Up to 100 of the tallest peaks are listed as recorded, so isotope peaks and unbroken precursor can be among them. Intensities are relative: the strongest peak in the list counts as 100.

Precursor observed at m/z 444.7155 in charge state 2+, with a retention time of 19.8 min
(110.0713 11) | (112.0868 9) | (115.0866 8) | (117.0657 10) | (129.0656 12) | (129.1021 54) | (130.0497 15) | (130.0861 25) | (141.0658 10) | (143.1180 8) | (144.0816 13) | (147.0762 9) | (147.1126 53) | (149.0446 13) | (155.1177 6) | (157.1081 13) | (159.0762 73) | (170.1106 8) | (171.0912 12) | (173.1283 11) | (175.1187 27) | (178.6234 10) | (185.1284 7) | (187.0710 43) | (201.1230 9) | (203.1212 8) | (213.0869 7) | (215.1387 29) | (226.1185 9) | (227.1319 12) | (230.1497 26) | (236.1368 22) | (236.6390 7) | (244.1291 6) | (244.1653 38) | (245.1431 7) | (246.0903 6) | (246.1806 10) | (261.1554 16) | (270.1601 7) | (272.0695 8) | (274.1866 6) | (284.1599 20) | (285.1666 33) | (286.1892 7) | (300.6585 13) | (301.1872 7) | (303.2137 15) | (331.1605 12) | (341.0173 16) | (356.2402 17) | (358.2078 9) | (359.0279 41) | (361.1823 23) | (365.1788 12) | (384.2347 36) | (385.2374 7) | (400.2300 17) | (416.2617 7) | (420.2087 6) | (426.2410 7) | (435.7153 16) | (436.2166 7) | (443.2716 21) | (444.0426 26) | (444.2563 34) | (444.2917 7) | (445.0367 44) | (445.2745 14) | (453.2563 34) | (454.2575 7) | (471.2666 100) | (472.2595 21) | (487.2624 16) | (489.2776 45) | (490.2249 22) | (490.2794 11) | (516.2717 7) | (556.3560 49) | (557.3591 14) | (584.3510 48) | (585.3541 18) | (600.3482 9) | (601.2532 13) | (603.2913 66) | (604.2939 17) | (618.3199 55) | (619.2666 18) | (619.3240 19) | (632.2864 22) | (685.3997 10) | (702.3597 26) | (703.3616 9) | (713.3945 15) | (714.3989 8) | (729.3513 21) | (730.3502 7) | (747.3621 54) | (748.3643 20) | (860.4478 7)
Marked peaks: 129.1021 y1-H2O, 130.0861 y1-NH3, 147.1126 y1, 159.0762 a2, 187.0710 b2, 244.1653 y2, 358.2078 y3, 603.2913 y5, 604.2939 y5 iso1, 702.3597 y6, 703.3616 y6 iso1
Rank 1: DAVMNNPK 0.99
Modifications: none
Elemental formula: C36H61N11O13S
Calculated monoisotopic mass: 887.4171 Da
Precursor mass error: -0.7 ppm
Intensity explained: 21%
Bonds covered: 5 of 7
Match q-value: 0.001
Protein: Hemoglobin subunit beta (HBB, P02070)
Location: 51-58
Precursor neutral mass: 887.416 Da

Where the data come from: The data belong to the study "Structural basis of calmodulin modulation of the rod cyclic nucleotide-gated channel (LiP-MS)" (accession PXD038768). The sample under study is from Bos taurus. Sample details: material: rod outer segment membranes. The peptides result from digestion with trypsin. The mass spectrometer used was Orbitrap Exploris 480, with HCD as the fragmentation method.